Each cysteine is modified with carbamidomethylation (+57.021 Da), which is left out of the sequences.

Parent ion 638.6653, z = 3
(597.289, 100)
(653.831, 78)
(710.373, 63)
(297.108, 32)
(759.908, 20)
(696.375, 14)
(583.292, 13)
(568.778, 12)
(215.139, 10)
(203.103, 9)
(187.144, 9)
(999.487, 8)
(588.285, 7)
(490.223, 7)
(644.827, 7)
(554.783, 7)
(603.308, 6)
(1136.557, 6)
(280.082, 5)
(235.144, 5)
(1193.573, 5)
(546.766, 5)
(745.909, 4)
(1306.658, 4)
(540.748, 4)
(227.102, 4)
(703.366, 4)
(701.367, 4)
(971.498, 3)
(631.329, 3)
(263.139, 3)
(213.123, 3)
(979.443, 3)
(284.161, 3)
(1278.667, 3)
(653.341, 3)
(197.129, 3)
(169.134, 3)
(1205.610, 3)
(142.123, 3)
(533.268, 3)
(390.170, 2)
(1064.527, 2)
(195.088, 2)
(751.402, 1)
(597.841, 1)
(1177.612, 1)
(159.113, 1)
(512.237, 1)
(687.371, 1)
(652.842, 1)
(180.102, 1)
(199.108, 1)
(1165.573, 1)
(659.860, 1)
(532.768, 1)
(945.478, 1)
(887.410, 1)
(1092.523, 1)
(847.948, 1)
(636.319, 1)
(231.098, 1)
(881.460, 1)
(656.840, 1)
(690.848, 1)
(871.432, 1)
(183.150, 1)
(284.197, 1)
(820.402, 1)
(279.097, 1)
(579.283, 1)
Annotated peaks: 297.108 (y2), 215.139 (b2), 871.432 (b7), 999.487 (b9), 1136.557 (b10), 568.778 (b10^2), 1193.573 (b11), 597.289 (b11^2), 1306.658 (b12), 653.831 (b12^2), 710.373 (b13^2), 759.908 (b14^2), 279.097 (y2-18), 197.129 (b2-18), 284.161 (b3-18), 588.285 (b11-18^2), 644.827 (b12-18^2), 701.367 (b13-18^2), 751.402 (b14-17^2), 187.144 (a2), 971.498 (a9), 1165.573 (a11), 1278.667 (a12), 195.088 (internal HG), 235.144 (internal VY-28), 263.139 (internal VY), 284.197 (internal GII)
Ranking:
1. ITSSYYRGAHGIIVVYD 0.99
Modifications: none
Calculated mass: 1912.9683 Da
Precursor error: +3.0 ppm
Matched intensity: 74%
Cleavages seen: 9 of 16
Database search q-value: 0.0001
Order not fixed by the main ion series: I1-T2, S3-R7, G8-A9, Y16-D17

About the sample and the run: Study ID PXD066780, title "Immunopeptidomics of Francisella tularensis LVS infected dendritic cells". The experiment did not involve protease digestion of the sample. The data come from Q Exactive.